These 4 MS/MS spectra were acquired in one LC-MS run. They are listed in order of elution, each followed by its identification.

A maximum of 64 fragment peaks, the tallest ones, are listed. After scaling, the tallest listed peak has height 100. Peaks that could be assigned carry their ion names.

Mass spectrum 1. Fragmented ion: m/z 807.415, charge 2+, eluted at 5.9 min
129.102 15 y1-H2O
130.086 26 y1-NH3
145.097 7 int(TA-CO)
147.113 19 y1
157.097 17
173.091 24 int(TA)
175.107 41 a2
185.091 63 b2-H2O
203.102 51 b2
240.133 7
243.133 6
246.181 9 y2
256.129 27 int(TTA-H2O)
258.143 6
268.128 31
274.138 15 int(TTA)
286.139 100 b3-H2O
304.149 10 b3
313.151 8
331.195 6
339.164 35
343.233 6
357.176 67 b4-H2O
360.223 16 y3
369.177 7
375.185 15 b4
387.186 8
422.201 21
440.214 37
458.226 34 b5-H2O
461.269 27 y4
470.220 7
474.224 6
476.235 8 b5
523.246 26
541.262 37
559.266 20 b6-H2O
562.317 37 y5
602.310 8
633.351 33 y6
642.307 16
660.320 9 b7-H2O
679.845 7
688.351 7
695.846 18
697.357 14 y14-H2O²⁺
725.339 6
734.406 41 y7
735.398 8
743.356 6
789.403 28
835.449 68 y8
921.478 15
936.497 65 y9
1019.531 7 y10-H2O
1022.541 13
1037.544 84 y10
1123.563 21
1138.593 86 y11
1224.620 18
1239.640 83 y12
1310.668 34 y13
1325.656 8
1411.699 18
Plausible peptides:
#1 TTTATTTTTTATTNVK (confidence 0.99)

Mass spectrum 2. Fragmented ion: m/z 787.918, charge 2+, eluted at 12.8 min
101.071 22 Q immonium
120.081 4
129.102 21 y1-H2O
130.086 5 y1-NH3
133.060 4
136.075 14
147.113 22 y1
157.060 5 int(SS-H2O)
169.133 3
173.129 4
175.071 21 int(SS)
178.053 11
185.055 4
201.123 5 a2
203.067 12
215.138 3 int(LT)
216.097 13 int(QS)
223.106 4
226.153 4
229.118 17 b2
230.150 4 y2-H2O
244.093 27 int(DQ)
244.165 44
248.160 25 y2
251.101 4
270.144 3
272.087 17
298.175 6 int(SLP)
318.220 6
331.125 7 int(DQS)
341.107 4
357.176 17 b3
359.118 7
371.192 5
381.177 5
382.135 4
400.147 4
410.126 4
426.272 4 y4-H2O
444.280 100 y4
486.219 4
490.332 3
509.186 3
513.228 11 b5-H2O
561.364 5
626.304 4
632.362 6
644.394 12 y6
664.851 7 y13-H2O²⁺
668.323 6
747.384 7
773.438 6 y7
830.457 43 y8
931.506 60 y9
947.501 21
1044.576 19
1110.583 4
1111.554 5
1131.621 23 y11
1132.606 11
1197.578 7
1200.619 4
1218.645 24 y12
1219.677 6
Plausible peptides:
#1 IDQSSLTGESLPVTK (confidence 0.99)

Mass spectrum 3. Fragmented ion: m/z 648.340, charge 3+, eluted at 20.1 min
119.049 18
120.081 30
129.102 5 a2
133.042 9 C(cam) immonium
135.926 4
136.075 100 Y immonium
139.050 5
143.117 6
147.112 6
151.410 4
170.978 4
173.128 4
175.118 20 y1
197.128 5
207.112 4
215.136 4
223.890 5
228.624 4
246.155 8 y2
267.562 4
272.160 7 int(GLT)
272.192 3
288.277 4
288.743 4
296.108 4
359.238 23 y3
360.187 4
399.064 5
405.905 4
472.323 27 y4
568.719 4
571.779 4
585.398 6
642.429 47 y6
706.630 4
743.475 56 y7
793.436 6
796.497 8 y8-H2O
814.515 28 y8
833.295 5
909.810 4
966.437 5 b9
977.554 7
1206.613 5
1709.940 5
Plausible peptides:
#1 VGLTNYASC(cam)YATGLLLAR (confidence 0.99)

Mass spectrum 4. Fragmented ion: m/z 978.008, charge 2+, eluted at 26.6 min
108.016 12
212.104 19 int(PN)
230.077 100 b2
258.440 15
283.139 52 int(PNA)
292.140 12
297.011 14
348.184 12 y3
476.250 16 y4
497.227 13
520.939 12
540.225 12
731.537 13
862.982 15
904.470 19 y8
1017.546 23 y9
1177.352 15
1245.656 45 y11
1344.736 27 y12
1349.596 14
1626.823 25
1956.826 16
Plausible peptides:
#1 DNVPNAVDILSDILQNSK (confidence 0.90)

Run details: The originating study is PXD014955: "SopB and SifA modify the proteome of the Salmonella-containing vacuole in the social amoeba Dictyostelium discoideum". Organisms in this study: Dictyostelium discoideum and Salmonella enterica subsp. enterica serovar Typhimurium str. 14028S. Vacuole-enriched fractions run on NuPAGE 4-12% gel, each lane cut into 10 slices, reduced, alkylated, in-gel trypsin digestion, C18 desalting; nano-LC (EASY-nLC 1000, 15 cm C18, 30 min gradient) on Q Exactive Plus, DDA top-10 HCD. The sample: fraction: gel slice 3. Enzyme used for proteolysis: trypsin. Fragmentation was carried out by HCD.